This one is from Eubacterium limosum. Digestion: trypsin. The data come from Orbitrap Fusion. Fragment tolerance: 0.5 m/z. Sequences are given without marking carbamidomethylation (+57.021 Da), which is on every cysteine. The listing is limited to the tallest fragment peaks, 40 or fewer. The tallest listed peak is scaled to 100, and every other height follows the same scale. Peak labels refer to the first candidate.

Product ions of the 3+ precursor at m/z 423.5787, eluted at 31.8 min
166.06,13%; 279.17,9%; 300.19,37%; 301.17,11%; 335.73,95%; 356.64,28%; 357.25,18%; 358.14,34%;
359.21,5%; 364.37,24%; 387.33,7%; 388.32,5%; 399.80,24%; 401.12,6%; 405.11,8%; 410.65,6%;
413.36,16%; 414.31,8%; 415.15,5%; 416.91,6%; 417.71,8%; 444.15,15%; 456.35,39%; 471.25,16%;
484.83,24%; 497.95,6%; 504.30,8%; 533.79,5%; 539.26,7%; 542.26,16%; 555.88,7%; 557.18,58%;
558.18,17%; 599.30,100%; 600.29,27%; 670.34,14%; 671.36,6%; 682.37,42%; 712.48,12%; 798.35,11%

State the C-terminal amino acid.
Lysine, symbol K.

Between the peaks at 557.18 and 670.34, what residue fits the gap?
Peak-to-peak difference 113.16; matches leucine or isoleucine (L/I), residue mass 113.08.

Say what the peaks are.
y3 +GPK 301.17; y4 +G 358.14; y5 +L 471.25; y6 +A 542.26; y7^2 +G 300.19; y8 +L 712.48; y8^2 356.64; y9^2 +L 413.36; y12^2 +DAV 555.88; b5 444.15; b6 +L 557.18; b6^2 279.17; b7 +L 670.34; b7^2 335.73; b8^2 +G 364.37; b9 +A 798.35; b9^2 399.80; b10^2 +L 456.35; b11^2 +G 484.83; b6-H2O 539.26; b12-H2O^2 504.30; y7 or y13^2 599.30; precursor-H2O^3 417.71; y4 M+1 359.21; b6 M+1 558.18; b7 M+1 671.36

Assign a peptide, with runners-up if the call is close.
ASDAVLLGALGGPK (confidence 0.99)

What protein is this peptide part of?
3-isopropylmalate dehydrogenase (leuB, A0AAC9QY65), residues 65 to 78.

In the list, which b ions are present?
b5, b6, b7, b8, b9, b10 and b11.